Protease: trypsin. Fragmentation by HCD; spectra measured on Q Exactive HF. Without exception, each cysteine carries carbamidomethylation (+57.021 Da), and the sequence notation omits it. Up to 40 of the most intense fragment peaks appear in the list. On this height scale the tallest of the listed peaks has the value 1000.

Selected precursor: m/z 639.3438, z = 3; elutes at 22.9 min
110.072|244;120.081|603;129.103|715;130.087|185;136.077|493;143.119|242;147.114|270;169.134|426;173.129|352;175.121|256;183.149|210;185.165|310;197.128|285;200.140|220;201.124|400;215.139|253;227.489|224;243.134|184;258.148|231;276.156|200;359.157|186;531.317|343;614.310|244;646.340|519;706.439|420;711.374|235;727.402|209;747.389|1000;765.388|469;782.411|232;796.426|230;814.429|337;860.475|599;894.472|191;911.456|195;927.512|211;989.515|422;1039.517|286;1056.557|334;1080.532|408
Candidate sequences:
1. LKEQDISLELTDAALEK	99%
Modifications: none
Elemental formula: C83H142N20O31
Monoisotopic mass: 1915.0150 Da
Bonds covered: 10 of 16
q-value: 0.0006
Annotation:
ion	m/z
y(1)-H2O	129.103
y(1)-NH3	130.087
y(1)	147.114
IS-CO internal	173.129
LT-H2O internal	197.128
IS internal	201.124
LT internal	215.139
LE internal	243.134
y(2)-H2O	258.148
y(2)	276.156
TDAA internal	359.157
y(5)	531.317
b(5)	614.310
y(6)	646.340
b(6)	727.402
y(7)	747.389
b(7)-H2O	796.426
b(7)	814.429
y(8)	860.475
b(8)	927.512
y(9)	989.515
b(9)-NH3	1039.517
b(9)	1056.557